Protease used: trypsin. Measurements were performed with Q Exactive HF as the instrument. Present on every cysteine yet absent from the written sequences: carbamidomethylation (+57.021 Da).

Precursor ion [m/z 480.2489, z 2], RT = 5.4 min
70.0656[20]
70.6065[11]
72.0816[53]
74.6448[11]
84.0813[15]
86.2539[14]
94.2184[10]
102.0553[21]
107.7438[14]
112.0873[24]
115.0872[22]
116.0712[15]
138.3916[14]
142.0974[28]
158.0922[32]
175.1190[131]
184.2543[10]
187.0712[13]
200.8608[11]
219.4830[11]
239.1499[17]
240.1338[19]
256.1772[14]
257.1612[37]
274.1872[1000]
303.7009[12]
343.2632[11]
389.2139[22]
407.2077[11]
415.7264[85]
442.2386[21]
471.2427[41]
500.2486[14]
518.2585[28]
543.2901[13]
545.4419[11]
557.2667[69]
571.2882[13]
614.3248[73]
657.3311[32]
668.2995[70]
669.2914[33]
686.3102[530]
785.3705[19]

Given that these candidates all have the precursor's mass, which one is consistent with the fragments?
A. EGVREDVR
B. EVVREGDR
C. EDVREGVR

The answer is A.

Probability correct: 99%
Fragment annotation:
274.19	y(2)
686.31	b(6)
175.12	y(1)
415.73	y(7)(2+)
668.30	b(6)-18
72.08	V immonium
471.24	precursor-18(2+)
257.16	y(2)-17
657.33	y(5)-17
158.09	y(1)-17
518.26	y(4)
112.09	R-17 immonium
389.21	y(3)
442.24	b(4)
102.06	a(1)
785.37	b(7)
500.25	y(4)-18
256.18	y(2)-18
187.07	b(2)
571.29	b(5)
543.29	a(5)